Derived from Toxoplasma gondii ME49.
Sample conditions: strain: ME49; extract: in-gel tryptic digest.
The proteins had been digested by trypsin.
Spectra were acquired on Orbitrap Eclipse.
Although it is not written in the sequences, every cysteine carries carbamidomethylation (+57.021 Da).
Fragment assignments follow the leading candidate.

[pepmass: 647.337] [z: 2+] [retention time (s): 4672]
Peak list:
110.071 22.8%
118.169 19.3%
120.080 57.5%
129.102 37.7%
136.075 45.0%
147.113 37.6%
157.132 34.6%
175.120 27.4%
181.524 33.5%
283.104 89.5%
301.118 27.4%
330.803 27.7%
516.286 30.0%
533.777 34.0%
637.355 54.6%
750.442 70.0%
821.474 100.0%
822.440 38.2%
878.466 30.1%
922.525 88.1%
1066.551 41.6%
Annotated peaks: 147.113: y1; 637.355: y5; 750.442: y6; 821.474: y7; 922.525: y8; 301.118: b3; 129.102: y1-H2O; 283.104: b3-H2O; 120.080: Imm-F
Top hit: EGNATAITELFK
Probability: 99%
Runners-up: none close
Chemical formula: C57H92N14O20
Calculated monoisotopic mass: 1292.6612 Da
Matched intensity: 59%
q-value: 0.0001
Source protein: Integral membrane bound transporter domain-containing protein (TGME49_284780, S8F828)
Position in protein: 1436-1447
Organism: Toxoplasma gondii
Measured neutral mass: 1292.659 Da
Order not shown by the fragments: E1-N3, T8-F11